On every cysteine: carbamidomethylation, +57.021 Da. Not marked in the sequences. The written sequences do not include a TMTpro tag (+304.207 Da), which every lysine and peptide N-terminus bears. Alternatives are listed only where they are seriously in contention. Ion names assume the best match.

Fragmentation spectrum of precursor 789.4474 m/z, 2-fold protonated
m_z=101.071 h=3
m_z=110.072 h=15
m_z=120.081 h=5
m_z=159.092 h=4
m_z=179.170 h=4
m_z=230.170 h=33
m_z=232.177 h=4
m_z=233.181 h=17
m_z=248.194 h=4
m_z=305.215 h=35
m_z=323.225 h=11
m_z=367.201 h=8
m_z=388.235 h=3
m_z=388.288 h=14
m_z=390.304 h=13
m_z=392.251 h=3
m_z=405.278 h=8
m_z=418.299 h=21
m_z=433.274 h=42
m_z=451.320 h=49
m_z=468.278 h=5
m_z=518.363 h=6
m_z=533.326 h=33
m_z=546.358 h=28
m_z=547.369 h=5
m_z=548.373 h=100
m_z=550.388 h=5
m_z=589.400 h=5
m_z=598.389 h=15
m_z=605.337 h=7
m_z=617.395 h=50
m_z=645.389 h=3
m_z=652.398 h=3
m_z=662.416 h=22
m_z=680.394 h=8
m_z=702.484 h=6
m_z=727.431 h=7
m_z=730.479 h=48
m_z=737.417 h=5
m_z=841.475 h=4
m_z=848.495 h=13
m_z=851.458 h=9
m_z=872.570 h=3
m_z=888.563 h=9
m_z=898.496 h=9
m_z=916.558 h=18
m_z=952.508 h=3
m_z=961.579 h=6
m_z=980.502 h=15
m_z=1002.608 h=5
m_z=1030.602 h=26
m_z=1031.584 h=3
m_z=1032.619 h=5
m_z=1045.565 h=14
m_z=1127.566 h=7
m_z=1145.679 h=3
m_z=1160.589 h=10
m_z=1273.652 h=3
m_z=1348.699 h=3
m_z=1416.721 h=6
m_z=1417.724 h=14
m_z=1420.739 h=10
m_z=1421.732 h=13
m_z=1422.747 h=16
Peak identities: 451.320 -> y1 | 598.389 -> y2 | 727.431 -> y3 | 841.475 -> y4 | 898.496 -> y5 | 1045.565 -> y6 | 1160.589 -> y7 | 418.299 -> b1 | 533.326 -> b2 | 680.394 -> b3 | 737.417 -> b4 | 851.458 -> b5 | 980.502 -> b6 | 1127.566 -> b7 | 390.304 -> a1 | 652.398 -> a3 | 952.508 -> a6 | 120.081 -> immonium F | 305.215 -> tag ion
Sequence: IDFGNEFK (confidence 99%)
Molecular formula: C61[13C]14H114N12[15N]4O20 | Share of listed intensity explained: 30% | Bond coverage: 7 of 7 | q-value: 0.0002 | Source protein: Death-associated protein kinase 1 (DAPK1, P53355) | Precursor neutral mass: 1576.880 Da
Likely also present: QLALWNPK [z=2] - 546.358 -> b2 | 548.373 -> y2 | 617.395 -> b3 | 662.416 -> y3 | 730.479 -> b4 | 848.495 -> y4 | 916.558 -> b5 | 961.579 -> y5 | 1030.602 -> b6 | 1032.619 -> y6

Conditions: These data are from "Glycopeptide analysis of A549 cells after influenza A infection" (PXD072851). Experimental condition: organism: Homo sapiens; influenza A virus; strain: A549; material: cells; fraction: F13. The proteins underwent trypsin digestion. Tandem mass spectra were obtained by HCD.